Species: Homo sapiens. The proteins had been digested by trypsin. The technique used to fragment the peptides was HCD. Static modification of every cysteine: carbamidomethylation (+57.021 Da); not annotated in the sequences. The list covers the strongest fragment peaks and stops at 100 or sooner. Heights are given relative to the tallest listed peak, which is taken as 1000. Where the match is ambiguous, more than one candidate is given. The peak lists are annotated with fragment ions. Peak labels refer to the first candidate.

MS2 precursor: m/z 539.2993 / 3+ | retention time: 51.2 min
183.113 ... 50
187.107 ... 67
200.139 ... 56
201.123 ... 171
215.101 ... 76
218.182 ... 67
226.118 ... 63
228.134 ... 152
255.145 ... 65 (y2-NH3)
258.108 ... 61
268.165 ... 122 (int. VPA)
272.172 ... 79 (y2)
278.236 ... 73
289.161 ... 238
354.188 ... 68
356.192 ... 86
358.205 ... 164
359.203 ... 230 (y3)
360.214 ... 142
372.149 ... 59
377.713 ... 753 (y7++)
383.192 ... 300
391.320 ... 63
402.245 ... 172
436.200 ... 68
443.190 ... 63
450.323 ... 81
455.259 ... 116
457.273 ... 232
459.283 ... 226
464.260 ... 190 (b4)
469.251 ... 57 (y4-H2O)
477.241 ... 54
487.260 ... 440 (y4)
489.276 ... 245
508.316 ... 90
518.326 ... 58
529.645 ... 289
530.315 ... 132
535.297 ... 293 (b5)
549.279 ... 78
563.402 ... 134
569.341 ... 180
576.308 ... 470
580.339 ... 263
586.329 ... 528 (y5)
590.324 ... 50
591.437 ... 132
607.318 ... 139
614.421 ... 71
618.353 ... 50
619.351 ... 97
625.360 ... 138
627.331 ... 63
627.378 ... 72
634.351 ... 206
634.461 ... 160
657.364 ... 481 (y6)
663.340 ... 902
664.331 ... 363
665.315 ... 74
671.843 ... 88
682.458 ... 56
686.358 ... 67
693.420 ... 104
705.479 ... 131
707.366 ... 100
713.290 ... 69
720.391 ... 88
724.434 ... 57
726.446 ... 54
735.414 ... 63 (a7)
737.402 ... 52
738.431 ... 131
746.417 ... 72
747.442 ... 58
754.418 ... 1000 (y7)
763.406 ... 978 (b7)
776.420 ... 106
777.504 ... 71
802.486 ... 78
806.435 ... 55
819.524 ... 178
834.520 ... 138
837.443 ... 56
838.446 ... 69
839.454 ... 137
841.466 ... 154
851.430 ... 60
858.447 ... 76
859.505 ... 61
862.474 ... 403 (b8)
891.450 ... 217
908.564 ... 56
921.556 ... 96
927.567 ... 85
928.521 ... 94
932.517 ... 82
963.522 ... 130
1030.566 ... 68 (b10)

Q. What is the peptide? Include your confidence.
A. [+43.0058]-IVAHAVEVPAVQSPR
Reliability: 99%

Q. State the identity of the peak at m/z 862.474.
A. The peak at m/z 862.474 comes from b8, that is, the first 8 residues (IVAHAVEV), charge 1+.